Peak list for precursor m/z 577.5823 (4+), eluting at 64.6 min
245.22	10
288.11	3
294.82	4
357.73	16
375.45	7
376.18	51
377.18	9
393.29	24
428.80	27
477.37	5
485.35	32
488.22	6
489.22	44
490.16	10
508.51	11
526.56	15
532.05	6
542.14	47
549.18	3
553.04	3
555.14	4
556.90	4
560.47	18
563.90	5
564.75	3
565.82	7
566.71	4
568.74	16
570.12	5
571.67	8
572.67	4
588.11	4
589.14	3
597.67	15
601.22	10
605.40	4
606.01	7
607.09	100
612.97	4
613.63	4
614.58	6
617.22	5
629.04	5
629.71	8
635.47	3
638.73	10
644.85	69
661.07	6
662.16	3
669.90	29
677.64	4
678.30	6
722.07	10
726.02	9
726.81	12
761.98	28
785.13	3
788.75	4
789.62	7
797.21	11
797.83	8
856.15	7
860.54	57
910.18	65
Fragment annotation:
376.18: y1
489.22: y2
245.22: y2^2
542.14: y7^2
606.01: y8^2
669.90: y9^2
726.81: y10^2
761.98: y11^2
508.51: y11^3
797.21: y12^2
601.22: b3
357.73: b4^2
393.29: b5^2
428.80: b6^2
485.35: b7^2
860.54: b13^2
910.18: b14^2
377.18: y1 isotope
490.16: y2 isotope
ID: [TMT6plex]-DQQLAALQQEHLDVIK[TMT6plex]
Posterior probability: 0.99
Calculated monoisotopic mass: 2306.3000 Da
Explained intensity: 53%
Backbone bonds with an ion: 10 of 15
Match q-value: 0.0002
From protein: Golgin subfamily A member 3 (Golga3, P55937)
Position in protein: 705-720
Precursor neutral mass: 2306.300 Da

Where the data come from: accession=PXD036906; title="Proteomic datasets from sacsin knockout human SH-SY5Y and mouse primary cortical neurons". In terms of species, the sample is from Mus musculus. The protease used was trypsin. The peptide ions were fragmented by CID. Fragments were measured at unit resolution, so match them within 0.5 m/z.